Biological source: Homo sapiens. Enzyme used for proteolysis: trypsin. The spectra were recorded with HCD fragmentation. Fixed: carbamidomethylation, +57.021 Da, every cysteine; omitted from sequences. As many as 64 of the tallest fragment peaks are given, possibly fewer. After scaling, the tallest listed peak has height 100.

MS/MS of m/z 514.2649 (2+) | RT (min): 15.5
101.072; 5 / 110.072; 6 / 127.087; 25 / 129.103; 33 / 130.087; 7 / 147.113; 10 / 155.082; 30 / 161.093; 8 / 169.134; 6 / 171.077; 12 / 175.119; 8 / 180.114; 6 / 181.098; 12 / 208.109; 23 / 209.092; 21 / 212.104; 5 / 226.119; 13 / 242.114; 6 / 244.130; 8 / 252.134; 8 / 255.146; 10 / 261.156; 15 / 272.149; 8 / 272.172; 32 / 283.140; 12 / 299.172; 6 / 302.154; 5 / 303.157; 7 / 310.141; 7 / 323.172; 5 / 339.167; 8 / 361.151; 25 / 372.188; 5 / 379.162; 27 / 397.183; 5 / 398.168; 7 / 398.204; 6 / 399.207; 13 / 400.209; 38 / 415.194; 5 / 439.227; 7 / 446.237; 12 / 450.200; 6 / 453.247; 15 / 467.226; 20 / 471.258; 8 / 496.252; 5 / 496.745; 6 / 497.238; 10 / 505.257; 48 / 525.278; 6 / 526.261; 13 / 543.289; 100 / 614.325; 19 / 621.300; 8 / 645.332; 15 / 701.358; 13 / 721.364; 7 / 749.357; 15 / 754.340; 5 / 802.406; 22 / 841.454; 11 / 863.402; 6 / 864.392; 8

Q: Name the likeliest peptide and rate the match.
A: QPTSAPGQNK (confidence 99%)

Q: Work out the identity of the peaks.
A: 101.072 (a1), 127.087 (internal-PG-CO), 129.103 (y1-H2O), 130.087 (y1-NH3), 147.113 (y1), 155.082 (internal-PG), 208.109 (b2-H2O), 209.092 (b2-NH3), 226.119 (b2), 244.130 (y2-NH3), 261.156 (y2), 272.149 (y5^2), 283.140 (internal-PGQ), 299.172 (a3), 310.141 (b3-NH3), 372.188 (y3-NH3), 397.183 (internal-PGQN), 446.237 (y4), 467.226 (b5-H2O), 505.257 (parent-H2O^2), 526.261 (y5-NH3), 543.289 (y5), 614.325 (y6), 621.300 (b7-H2O), 701.358 (y7), 749.357 (b8-H2O), 802.406 (y8), 863.402 (b9-H2O), 864.392 (b9-NH3)

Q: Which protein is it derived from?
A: Mucin-7 (MUC7, Q8TAX7), residues 346 to 355.

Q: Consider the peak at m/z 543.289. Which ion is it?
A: That's y5 at m/z 543.289, in other words the last 5 residues (PGQNK), charge 1+.

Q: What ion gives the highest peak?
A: m/z: 543.289 | Ion: y5 | Description: the last 5 residues (PGQNK), charge 1+